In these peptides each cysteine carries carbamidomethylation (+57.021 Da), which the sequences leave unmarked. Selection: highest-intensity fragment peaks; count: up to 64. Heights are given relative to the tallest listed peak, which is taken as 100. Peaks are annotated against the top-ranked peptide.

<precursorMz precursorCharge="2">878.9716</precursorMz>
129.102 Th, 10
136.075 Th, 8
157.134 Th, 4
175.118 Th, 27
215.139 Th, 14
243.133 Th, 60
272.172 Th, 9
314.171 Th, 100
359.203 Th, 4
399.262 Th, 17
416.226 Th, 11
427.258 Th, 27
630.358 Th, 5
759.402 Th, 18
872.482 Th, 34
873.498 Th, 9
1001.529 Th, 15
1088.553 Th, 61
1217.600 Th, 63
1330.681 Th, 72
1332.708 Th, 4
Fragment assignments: 175.118 y1 | 272.172 y2 | 359.203 y3 | 416.226 y4 | 630.358 y6 | 759.402 y7 | 872.482 y8 | 1001.529 y9 | 1088.553 y10 | 1217.600 y11 | 1330.681 y12 | 243.133 b2 | 314.171 b3 | 427.258 b4 | 215.139 a2 | 399.262 a4
Best match: LEAILESEIETLGSPR (confidence 99%)
Modified residues: none | Molecular formula: C76H129N19O28 | Explained intensity: 94% | Bond coverage: 13 of 15 | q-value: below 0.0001 | Protein: Transposase (PP_1865, Q877V8) | Position in protein: 293-308 | Species: Pseudomonas putida | Observed mass: 1755.929 Da

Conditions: Material from Pseudomonas putida KT2440 was analysed. Recorded for this sample: strain: PaW85 (KT2440 isogenic); material: whole cells; genotype: rluA deletion; medium: M9 glucose + casamino acids; time: mid-log phase. The protease used was trypsin. The data come from LTQ Orbitrap XL.